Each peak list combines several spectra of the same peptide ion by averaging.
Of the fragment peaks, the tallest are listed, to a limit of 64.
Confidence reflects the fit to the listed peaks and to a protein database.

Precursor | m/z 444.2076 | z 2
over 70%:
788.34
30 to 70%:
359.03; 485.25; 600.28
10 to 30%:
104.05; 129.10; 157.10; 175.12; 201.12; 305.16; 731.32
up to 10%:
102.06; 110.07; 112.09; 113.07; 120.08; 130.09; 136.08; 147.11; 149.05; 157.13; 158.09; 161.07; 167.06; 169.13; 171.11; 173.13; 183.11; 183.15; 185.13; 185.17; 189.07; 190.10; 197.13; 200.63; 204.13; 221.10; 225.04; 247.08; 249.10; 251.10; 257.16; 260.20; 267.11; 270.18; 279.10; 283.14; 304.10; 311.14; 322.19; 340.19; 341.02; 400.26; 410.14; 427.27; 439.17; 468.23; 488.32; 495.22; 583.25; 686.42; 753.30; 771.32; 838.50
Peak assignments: Imm-M at 104.05, Imm-R-NH3 at 112.09, Imm-F at 120.08, a2 at 129.10, Imm-Y at 136.08, b2 at 157.10, y1-NH3 at 158.09, internal GM-CO at 161.07, y1 at 175.12, internal GM at 189.07, internal MD at 247.08, internal DY-CO at 251.10, internal DY at 279.10, internal YF-CO at 283.14, internal GMD at 304.10, y2-NH3 at 305.16, internal YF at 311.14, y2 at 322.19, internal MDY at 410.14, y3-NH3 at 468.23, y3 at 485.25, y4-NH3 at 583.25, y4 at 600.28, y5 at 731.32, y6-NH3 at 771.32, y6 at 788.34
Potential peptides: {"VGMDYFR": "very high, 99%"}
PTMs: none
Formula: C40H58N10O11S
Calculated monoisotopic mass: 886.4007 Da
Backbone bonds with an ion: 6 of 6
Protein: 2-iminoacetate synthase (thiH, P30140)
Protein positions: 136-142
Protein's organism: Escherichia coli
Residues the ladder does not order: none

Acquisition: Species: Escherichia coli. Ions fragmented via HCD.